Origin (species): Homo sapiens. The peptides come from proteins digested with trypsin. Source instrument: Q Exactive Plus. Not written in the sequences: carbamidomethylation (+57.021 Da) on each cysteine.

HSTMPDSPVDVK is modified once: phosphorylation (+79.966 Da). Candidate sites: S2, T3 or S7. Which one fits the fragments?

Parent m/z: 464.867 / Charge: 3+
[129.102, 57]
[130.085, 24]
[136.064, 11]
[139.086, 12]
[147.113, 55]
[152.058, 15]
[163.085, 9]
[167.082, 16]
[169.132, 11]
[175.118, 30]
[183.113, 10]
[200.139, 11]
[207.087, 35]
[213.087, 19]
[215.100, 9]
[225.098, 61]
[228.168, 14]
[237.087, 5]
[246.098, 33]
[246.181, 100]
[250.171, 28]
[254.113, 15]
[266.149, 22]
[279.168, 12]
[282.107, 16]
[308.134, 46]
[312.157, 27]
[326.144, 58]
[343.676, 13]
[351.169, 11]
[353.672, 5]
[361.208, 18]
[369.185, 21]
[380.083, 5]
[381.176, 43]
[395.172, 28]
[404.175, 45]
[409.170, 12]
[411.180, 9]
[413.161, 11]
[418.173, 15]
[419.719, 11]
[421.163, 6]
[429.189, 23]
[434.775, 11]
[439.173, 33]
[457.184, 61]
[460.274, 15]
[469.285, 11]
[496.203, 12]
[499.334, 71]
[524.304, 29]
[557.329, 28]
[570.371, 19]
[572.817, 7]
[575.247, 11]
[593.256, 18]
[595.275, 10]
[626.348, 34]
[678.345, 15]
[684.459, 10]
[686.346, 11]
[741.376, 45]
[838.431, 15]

The signal assigned to b3+ at 326.144 and b4+ at 457.184 is compatible with S7 and not with T3. The signal assigned to b2+ at 225.098, b3+ at 326.144 and b4+ at 457.184 is compatible with S7 and not with S2. The answer is S7, corresponding to HSTMPDS[+79.9663]PVDVK.

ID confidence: very high
Assignments: 246.181 -> y2+, 225.098 -> b2+, 457.184 -> b4+, 326.144 -> b3+, 129.102 -> y1-H2O+, 147.113 -> y1+, 308.134 -> b3-H2O+, 741.376 -> y7-H3PO4+, 207.087 -> b2-H2O+, 626.348 -> y6-H3PO4+, 439.173 -> b4-H2O+, 557.329 -> y5+, 312.157 -> PVD internal, 130.085 -> y1-NH3+, 429.189 -> a4+, 213.087 -> PD internal, 361.208 -> y3+, 838.431 -> y8-H3PO4+, 460.274 -> y4+, 418.173 -> b8-H3PO4++, 228.168 -> y2-H2O+, 279.168 -> y5++, 419.719 -> y8-H3PO4++, 411.180 -> y7-H2O++, 215.100 -> VD internal, 380.083 -> PDS[+79.9663] internal